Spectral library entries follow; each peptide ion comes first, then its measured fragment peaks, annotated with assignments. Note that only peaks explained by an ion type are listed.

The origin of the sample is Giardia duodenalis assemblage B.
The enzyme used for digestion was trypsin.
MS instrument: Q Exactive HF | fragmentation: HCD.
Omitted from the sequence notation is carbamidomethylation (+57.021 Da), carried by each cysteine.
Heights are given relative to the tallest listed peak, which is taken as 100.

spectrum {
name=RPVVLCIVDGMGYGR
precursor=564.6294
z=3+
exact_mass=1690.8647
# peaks
133.043 [33] "imm C(cam)"
136.075 [14] "imm Y"
175.119 [12] "y1"
363.209 [13] "b6 2+"
395.204 [10] "y3"
419.749 [6] "b7 2+"
452.225 [42] "y4"
452.299 [19] "b4"
583.262 [15] "y5"
640.287 [73] "y6"
725.412 [78] "b6"
755.314 [100] "y7"
810.498 [36] "a7"
838.500 [51] "b7"
854.383 [31] "y8"
}
How sure: very high

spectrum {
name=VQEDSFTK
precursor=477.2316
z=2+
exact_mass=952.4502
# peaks
72.082 [100] "imm V"
84.045 [7] "imm E-H2O"
84.081 [11] "imm K-NH3"
101.072 [8] "imm Q"
102.055 [4] "imm E"
120.081 [7] "imm F"
129.102 [22] "y1-H2O"
130.087 [9] "y1-NH3"
147.113 [18] "y1"
200.139 [3] "a2"
211.107 [16] "b2-NH3"
228.134 [19] "b2"
248.160 [15] "y2"
395.228 [6] "y3"
418.692 [12] "y7-H2O 2+"
482.260 [11] "y4"
597.286 [8] "y5"
708.317 [8] "y6-H2O"
726.330 [30] "y6"
837.359 [15] "y7-NH3"
854.390 [7] "y7"
}
How sure: very high